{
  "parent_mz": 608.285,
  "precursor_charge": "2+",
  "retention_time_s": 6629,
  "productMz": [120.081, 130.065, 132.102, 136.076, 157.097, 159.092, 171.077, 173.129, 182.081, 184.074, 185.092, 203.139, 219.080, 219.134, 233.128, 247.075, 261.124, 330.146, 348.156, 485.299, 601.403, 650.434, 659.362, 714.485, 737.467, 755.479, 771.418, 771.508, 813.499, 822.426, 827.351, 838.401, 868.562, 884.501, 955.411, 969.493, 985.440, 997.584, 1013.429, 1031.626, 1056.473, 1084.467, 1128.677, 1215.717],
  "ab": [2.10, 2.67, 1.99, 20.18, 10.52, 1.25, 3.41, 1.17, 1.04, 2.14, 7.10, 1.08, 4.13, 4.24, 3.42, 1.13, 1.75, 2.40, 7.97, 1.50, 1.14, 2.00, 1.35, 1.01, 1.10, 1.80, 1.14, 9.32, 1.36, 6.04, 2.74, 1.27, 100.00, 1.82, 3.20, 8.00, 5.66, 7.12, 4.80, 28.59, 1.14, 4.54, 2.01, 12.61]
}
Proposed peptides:
- DMFYRNWAL: very high, 99%
Chemical formula: C57H78N14O14S; Calculated monoisotopic mass: 1214.5543 Da; Share of listed intensity explained: 25%; Bond coverage: 6 of 8; Source protein: L-aminoadipate-semialdehyde dehydrogenase-phosphopantetheinyl transferase (AASDHPPT, Q9NRN7); Position in protein: 171-179
Interpreted peaks:
132.102 → y1
203.139 → y2
659.362 → y5
822.426 → y6
969.493 → y7
247.075 → b2
827.351 → b6
1013.429 → b7
1084.467 → b8
348.156 → b5-H2O 2+
219.080 → a2
985.440 → a7
1056.473 → a8
120.081 → F immonium
136.076 → Y immonium
159.092 → W immonium
Probable co-eluting peptide: SPYPGLRLISL [z=2] - b2 185.092, y2 219.134, y5 601.403, y6 714.485, b7 771.418, y7 771.508, y8 868.562, b8 884.501, b9 997.584, y9 1031.626, y10 1128.677

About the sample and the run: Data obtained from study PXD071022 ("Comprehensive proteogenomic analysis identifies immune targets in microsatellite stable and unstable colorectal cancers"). This one is from Homo sapiens. Recorded for this sample: material: primary tumor tissue (colon); clinical group: colorectal adenocarcinoma; extract: HLA class I peptides (W6/32 immunoprecipitation). The experiment did not involve protease digestion of the sample. Run on Orbitrap Ascend.